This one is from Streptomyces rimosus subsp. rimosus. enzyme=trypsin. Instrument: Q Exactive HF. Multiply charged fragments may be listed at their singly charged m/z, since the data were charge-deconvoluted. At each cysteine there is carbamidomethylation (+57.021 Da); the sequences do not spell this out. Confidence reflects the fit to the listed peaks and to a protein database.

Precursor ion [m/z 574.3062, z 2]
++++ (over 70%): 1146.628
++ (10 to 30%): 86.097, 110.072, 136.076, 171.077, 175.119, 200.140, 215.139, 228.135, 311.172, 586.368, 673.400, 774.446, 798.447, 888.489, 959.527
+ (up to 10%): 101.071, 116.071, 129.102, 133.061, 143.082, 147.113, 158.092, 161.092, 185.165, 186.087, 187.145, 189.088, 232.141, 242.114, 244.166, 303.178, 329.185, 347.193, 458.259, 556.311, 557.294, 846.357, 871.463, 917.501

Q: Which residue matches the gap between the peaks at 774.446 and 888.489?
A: Gap of 114.043 observed, consistent with residue mass 114.043 for asparagine (N).

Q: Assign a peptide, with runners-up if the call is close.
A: STANTSGLLAGR (prob. 0.99)

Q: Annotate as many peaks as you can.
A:
86.097 immonium L/I
158.092 y1-NH3
161.092 a2
171.077 b2-H2O
175.119 y1
189.088 b2
232.141 y2
242.114 b3-H2O
303.178 y3
586.368 y6
673.400 y7
774.446 y8
871.463 y9-NH3
888.489 y9
959.527 y10

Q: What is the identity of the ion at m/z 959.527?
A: The ion y10 gives the peak at m/z 959.527; it corresponds to the last 10 residues (ANTSGLLAGR), charge 1+.

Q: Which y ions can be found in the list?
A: y1, y2, y3, y6, y7, y8, y9 and y10.

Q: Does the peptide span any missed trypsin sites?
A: Zero.

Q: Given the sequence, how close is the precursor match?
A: Theory gives m/z 574.3069; the error is then -1.3 ppm.